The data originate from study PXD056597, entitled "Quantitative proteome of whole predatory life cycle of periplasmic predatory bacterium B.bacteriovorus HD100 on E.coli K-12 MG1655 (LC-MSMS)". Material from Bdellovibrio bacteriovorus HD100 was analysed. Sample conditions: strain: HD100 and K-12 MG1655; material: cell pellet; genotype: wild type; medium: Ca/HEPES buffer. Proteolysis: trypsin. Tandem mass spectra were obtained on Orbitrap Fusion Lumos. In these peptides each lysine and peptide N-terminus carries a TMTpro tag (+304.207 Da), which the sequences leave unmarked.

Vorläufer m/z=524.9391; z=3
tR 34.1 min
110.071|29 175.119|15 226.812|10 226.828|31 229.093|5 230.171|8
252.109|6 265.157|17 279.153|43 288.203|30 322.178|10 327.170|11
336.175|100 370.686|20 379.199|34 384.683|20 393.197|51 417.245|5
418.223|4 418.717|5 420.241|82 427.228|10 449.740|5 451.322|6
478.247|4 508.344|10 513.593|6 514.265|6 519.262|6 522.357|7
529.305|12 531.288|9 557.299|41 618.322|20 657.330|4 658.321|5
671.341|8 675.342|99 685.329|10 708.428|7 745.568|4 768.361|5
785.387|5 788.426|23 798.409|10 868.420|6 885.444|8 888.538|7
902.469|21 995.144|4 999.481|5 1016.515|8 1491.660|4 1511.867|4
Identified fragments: 110.071 immonium H | 175.119 y1 | 229.093 internal NN | 252.109 internal HN | 279.153 b2(2+) | 288.203 y2 | 327.170 b3-H2O(2+) | 336.175 b3(2+) | 384.683 b4-NH3(2+) | 393.197 b4(2+) | 417.245 y3 | 420.241 b1 | 449.740 b5(2+) | 478.247 b6(2+) | 514.265 y4-NH3 | 519.262 precursor-NH3(3+) | 529.305 a2 | 531.288 y4 | 557.299 b2 | 618.322 y5 | 657.330 y6-H2O | 658.321 y6-NH3 | 671.341 b3 | 675.342 y6 | 768.361 b4-NH3 | 785.387 b4 | 788.426 y7 | 885.444 y8-NH3 | 902.469 y8 | 999.481 y9-NH3 | 1016.515 y9
Rank 1: DHNNLGSNELR
Conf.: high
Other contenders: none found
Elemental formula: C58[13C]7H106N20[15N]2O23
Monoisotopic mass: 1571.7977 Da
Share of listed intensity explained: 75%
Backbone bonds with an ion: 10 of 10
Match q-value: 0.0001
Organism: Bdellovibrio bacteriovorus
Neutral mass: 1571.795 Da
Order not fixed by the main ion series: none